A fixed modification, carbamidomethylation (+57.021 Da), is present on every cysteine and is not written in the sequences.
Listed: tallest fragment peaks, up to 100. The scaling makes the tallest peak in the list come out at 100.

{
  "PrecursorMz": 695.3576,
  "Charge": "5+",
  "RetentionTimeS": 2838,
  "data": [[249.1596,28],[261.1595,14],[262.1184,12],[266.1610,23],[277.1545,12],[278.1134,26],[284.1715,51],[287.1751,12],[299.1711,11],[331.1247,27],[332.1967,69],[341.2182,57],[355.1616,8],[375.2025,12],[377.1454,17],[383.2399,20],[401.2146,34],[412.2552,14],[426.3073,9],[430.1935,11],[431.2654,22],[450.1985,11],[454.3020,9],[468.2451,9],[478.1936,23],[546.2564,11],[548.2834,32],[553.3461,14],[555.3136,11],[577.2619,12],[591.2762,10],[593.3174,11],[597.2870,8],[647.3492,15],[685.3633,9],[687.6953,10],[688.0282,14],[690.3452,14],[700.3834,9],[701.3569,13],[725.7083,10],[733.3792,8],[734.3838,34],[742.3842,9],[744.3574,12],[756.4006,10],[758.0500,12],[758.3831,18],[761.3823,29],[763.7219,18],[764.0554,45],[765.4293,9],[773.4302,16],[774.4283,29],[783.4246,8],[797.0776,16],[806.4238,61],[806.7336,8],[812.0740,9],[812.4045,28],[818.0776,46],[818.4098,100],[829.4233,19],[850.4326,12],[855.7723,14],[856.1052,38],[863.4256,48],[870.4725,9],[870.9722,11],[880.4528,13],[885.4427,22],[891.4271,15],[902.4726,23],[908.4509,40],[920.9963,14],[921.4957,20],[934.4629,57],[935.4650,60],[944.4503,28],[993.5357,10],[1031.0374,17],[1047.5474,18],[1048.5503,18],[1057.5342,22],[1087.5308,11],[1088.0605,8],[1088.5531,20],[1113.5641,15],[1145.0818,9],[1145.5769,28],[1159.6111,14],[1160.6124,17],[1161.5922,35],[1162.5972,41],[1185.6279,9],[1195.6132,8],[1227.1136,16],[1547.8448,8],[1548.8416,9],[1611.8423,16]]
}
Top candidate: AFIVTDNFLYNNGYTKPITDKLDEM[Oxidation]GIVHK
How sure: confident, 99%
Modified residues: oxidation on M25; Precursor mass error: +3.8 ppm; Intensity explained: 53%; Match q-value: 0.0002; From protein: Aldehyde-alcohol dehydrogenase (Cthe_0423, A3DCI2); Observed mass: 3471.752 Da
Fragment assignments: 266.16 [y2-H2O] | 284.17 [y2] | 331.12 [int(TDN)] | 332.20 [b3] | 375.20 [int(NFL)] | 377.15 [int(DNF)] | 383.24 [y3] | 430.19 [int(VTDN)] | 431.27 [b4] | 478.19 [int(TDNF)] | 553.35 [y5] | 555.31 [int(PITDK)] | 593.32 [y10++] | 687.70 [y18+++] | 688.03 [y18+++ 13C] | 700.38 [y6] | 701.36 [y12++] | 725.71 [y19+++] | 744.36 [b7-NH3] | 761.38 [b7] | 763.72 [y20+++] | 764.06 [y20+++ 13C] | 765.43 [y7-CH4SO] | 774.43 [y14-CH4SO++] | 806.42 [y14++] | 812.40 [y7-NH3] | 818.08 [y21+++] | 818.41 [y21+++ 13C] | 829.42 [y7] | 855.77 [y22+++] | 856.11 [y22+++ 13C] | 870.47 [y15++] | 870.97 [y15++ 13C] | 880.45 [a8] | 891.43 [b8-NH3] | 908.45 [b8] | 921.00 [y16++] | 921.50 [y16++ 13C] | 944.45 [y8] | 993.54 [y9-CH4SO] | 1031.04 [y18++] | 1057.53 [y9] | 1088.06 [y19++] | 1088.55 [y19++ 13C] | 1145.08 [y20++] | 1185.63 [y10] | 1547.84 [y14-CH4SO] | 1548.84 [y14-CH4SO 13C] | 1611.84 [y14]

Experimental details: Recorded for this sample: organism: SEM1b microbial consortium (Ruminiclostridium thermocellum, Coprothermobacter proteolyticus, Methanothermobacter thermautotrophicus and others); material: cells from culture; medium: spruce cellulose medium; time: 23 h. The protease here was trypsin. The spectra come from Q Exactive, and fragmentation was by HCD.